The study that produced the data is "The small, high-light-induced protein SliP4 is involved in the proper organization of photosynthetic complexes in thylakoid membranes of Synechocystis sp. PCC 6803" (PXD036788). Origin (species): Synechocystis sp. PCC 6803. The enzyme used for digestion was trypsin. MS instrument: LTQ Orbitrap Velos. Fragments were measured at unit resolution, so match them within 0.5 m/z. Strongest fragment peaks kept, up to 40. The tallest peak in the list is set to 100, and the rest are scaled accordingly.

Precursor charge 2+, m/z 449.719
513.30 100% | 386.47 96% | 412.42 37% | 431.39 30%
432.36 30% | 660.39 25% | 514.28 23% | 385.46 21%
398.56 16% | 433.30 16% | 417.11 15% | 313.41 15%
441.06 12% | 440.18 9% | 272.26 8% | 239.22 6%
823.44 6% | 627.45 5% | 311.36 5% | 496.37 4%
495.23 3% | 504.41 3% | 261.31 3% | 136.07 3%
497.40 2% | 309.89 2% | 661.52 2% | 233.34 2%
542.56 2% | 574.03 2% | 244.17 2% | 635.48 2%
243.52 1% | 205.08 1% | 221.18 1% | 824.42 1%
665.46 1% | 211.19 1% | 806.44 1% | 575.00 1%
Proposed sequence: DGVLQFYG - 99%
PTMs: none
Formula: C42H59N9O13
Calculated monoisotopic mass: 897.4232 Da
Explained intensity: 56%
Bond coverage: 5 of 7
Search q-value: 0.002
Source protein: NAD(P)H-quinone oxidoreductase chain 5 (ndhF, Q55429)
Position in protein: 467-474
Protein's organism: Synechocystis sp.
Observed mass: 897.423 Da
Residues the ladder does not order: D1-V3
Peak assignments:
513.30 100% <b5> | 386.47 96% <y3> | 412.42 37% <?> | 431.39 30% <?>
432.36 30% <?> | 660.39 25% <b6> | 514.28 23% <?> | 385.46 21% <b4>
398.56 16% <?> | 433.30 16% <?> | 417.11 15% <?> | 313.41 15% <?>
441.06 12% <p-H2O²⁺> | 440.18 9% <?> | 272.26 8% <b3> | 239.22 6% <y2>
823.44 6% <b7> | 627.45 5% <y5> | 311.36 5% <?> | 496.37 4% <?>
495.23 3% <b5-H2O> | 504.41 3% <?> | 261.31 3% <?> | 136.07 3% <Imm-Y>
497.40 2% <?> | 309.89 2% <?> | 661.52 2% <b6 M+1> | 233.34 2% <?>
542.56 2% <?> | 574.03 2% <?> | 244.17 2% <?> | 635.48 2% <?>
243.52 1% <?> | 205.08 1% <?> | 221.18 1% <?> | 824.42 1% <b7 M+1>
665.46 1% <?> | 211.19 1% <?> | 806.44 1% <?> | 575.00 1% <?>